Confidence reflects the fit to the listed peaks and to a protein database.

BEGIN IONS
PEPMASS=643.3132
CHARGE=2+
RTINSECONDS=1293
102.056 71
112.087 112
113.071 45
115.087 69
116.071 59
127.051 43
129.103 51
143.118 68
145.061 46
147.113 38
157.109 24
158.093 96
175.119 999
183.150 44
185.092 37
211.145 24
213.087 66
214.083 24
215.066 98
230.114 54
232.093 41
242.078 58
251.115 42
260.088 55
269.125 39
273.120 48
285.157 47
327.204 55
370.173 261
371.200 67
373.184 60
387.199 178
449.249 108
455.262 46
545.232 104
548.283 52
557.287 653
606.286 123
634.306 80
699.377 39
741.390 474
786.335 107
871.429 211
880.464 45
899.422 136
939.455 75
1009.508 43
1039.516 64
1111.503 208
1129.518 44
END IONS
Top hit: [Carbamidomethyl]-DSERPSGIPDR (moderate) or D[Carbamidomethyl]SERPSGIPDR (very weak)
Protein: Immmunoglobulin lambda light chain variable region (IGL, A0A0A1E417); Organism: Equus caballus
Peak assignments, taking the likeliest candidate: 102.06 is E immonium, 112.09 is R-NH3 immonium, 145.06 is a1, 157.11 is y1-H2O, 158.09 is y1-NH3, 175.12 is y1, 183.15 is IP-CO internal, 185.09 is PS internal, 211.15 is IP internal, 213.09 is PD internal, 232.09 is a2, 242.08 is b2-H2O, 260.09 is b2, 273.12 is y2-NH3, 370.17 is y3-NH3, 371.20 is y7(2+), 373.18 is SER internal, 387.20 is y3, 449.25 is y8(2+), 545.23 is b4, 548.28 is y10-H2O(2+), 557.29 is y10(2+), 634.31 is p-H2O(2+), 741.39 is y7, 786.34 is b7, 871.43 is a8, 880.46 is y8-NH3, 899.42 is b8, 1009.51 is y9-NH3, 1111.50 is b10

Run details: The sample was prepared from Equus caballus. Recorded for this sample: material: synovial fluid; extract: native (no depletion). The proteins had been digested by trypsin. Tandem mass spectra were obtained on Q Exactive.